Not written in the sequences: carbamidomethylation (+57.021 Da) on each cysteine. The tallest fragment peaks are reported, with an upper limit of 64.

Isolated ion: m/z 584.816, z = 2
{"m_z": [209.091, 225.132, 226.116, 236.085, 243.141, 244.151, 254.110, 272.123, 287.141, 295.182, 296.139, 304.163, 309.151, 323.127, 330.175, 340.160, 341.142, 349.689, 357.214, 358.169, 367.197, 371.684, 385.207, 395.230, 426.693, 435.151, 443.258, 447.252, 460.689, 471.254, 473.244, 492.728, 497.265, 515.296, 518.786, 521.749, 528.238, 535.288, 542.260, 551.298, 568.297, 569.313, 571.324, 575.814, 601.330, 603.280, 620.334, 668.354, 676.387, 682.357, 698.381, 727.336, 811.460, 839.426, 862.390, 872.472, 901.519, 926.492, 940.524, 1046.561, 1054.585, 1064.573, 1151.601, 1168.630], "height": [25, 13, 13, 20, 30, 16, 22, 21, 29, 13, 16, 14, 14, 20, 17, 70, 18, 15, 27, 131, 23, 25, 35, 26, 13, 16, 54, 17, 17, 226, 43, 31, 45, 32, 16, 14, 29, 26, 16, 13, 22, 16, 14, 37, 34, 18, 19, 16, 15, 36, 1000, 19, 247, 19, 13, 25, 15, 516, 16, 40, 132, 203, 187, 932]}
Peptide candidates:
1. NKDLPSPIER, probability 99%
Mods: none; Calculated monoisotopic mass: 1167.6248 Da; Share of listed intensity explained: 75%; Bonds covered: 6 of 9; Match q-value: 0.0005; Measured neutral mass: 1167.617 Da; Order not fixed by the main ion series: S6-I8, E9-R10
What each peak is: 225.132: b2-H2O | 226.116: b2-NH3 | 243.141: b2 | 287.141: y2-NH3 | 304.163: y2 | 330.175: a3 | 340.160: b3-H2O | 341.142: b3-NH3 | 349.689: y6 2+ | 357.214: internal-KDL | 358.169: b3 | 395.230: internal-LPSP | 443.258: a4 | 471.254: b4 | 497.265: y4-NH3 | 518.786: y9-H2O 2+ | 575.814: parent-H2O 2+ | 601.330: y5 | 698.381: y6 | 811.460: y7 | 926.492: y8 | 1054.585: y9 | 1168.630: parent

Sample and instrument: The sample derives from Rattus norvegicus. Experimental condition: material: mesenteric artery; extract: anti-acetylated tubulin immunoprecipitation, trypsin and Glu-C digest. Proteins were cut into peptides with trypsin. For these measurements the instrument was timsTOF Pro. Peaks come from MaxQuant's processed lists, in which most multiply charged fragments are given as 1+.